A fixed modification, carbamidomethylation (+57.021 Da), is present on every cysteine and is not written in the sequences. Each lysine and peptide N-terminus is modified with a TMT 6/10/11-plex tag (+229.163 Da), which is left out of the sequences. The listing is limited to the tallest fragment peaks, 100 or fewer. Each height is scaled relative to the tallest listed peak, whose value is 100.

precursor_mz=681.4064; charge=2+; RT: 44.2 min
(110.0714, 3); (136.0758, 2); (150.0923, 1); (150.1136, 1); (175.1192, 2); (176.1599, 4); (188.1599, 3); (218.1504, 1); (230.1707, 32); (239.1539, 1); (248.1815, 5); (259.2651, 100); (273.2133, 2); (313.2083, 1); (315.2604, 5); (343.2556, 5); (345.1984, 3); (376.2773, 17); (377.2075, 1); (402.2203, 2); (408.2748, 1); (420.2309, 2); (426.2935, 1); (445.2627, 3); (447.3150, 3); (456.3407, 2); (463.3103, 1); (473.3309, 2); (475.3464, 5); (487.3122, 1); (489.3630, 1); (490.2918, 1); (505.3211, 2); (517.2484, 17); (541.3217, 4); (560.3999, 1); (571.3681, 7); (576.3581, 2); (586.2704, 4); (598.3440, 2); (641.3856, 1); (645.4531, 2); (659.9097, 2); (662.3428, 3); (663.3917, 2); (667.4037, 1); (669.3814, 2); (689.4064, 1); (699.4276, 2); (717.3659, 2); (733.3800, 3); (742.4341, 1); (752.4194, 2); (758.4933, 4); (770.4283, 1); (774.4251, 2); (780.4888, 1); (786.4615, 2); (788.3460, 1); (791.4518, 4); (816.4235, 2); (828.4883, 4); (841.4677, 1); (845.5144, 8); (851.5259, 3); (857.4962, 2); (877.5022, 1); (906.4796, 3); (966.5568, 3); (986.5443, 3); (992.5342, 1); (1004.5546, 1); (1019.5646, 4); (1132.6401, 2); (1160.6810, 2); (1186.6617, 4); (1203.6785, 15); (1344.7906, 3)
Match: ILDQSAEK 0.99
Modifications: only the fixed ones
Chemical formula: C54[13C]8H106N12[15N]2O19
Cleavages seen: 7 of 7
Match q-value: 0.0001
From protein: Small ribosomal subunit protein uS10 (rpsJ, P21471)
Protein positions: 17-24
Species: Bacillus subtilis
Observed mass: 1360.798 Da
What each peak is: 230.1707 is intact tag, 315.2604 is a1, 343.2556 is b1, 376.2773 is y1, 456.3407 is b2, 487.3122 is y2-H2O, 505.3211 is y2, 571.3681 is b3, 576.3581 is y3, 663.3917 is y4, 699.4276 is b4, 774.4251 is y5-NH3, 786.4615 is b5, 791.4518 is y5, 857.4962 is b6, 906.4796 is y6, 986.5443 is b7, 1019.5646 is y7

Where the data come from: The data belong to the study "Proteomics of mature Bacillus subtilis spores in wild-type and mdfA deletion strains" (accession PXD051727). Organism(s): Bacillus subtilis PY79. The proteins underwent trypsin digestion. Measurements were performed with Orbitrap Fusion as the instrument.